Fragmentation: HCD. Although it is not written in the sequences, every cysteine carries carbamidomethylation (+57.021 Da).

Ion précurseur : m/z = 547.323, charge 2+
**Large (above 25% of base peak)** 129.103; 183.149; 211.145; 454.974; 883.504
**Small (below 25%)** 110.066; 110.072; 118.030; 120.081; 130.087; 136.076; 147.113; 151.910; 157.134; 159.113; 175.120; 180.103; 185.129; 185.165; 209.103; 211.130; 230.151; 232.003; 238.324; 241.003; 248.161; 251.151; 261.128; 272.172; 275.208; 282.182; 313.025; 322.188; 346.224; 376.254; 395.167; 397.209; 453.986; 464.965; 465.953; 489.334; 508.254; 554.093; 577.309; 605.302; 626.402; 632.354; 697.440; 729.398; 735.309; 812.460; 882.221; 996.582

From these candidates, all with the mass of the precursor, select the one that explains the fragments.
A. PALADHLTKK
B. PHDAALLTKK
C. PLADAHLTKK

C; PLADAHLTKK. Matches (b and y ions) = 9 for A, 6 for B and 13 for C.

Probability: 99%
Assigned peaks: 110.072 immonium H; 129.103 y1-H2O; 130.087 y1-NH3; 147.113 y1; 157.134 internal LA-CO; 183.149 a2; 185.129 internal LA; 209.103 internal AH; 211.145 b2; 230.151 internal TK; 251.151 internal HL; 275.208 y2; 282.182 b3; 322.188 internal AHL; 376.254 y3; 395.167 internal ADAH; 397.209 b4; 489.334 y4; 577.309 a6; 605.302 b6; 626.402 y5; 697.440 y6; 812.460 y7; 883.504 y8; 996.582 y9